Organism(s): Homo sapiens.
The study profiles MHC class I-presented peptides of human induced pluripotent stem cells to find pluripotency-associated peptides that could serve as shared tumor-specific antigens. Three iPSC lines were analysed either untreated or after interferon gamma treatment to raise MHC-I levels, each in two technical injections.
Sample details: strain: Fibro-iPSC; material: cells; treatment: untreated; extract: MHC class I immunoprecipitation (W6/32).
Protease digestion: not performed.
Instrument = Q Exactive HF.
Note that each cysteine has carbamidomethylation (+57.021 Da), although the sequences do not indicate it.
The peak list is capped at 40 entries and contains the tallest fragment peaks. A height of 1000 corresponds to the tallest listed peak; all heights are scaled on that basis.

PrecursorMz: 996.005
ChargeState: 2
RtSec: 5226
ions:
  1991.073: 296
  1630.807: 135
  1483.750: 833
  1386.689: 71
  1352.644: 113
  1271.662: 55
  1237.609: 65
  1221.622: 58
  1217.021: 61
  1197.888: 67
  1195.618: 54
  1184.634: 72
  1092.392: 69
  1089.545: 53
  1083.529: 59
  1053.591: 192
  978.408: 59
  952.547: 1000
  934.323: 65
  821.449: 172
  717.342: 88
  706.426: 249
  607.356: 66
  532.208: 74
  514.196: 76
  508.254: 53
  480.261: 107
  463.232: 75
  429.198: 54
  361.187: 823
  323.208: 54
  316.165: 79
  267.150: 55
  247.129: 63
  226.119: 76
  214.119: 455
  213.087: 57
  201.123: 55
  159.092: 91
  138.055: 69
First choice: VNFFPDSMTPPKGNLVDL
Confidence: 0.99
Molecular formula: C91H139N21O27S | Explained intensity: 66% | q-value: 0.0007 | Protein match: Muskelin (MKLN1, Q9UL63) | Protein positions: 715-732 | Stretches of unproven order: V1-N2, P10-V16, D17-L18
Ion assignments: 952.547 [y9], 1483.750 [y14], 361.187 [b3], 214.119 [b2], 1053.591 [y10], 1630.807 [y15], 480.261 [a4], 532.208 [internal-PDSMT], 1184.634 [y11], 1386.689 [y13], 607.356 [internal-PPKGNL], 247.129 [y2], 213.087 [internal-PD], 1271.662 [y12], 323.208 [internal-PPK], 508.254 [b4]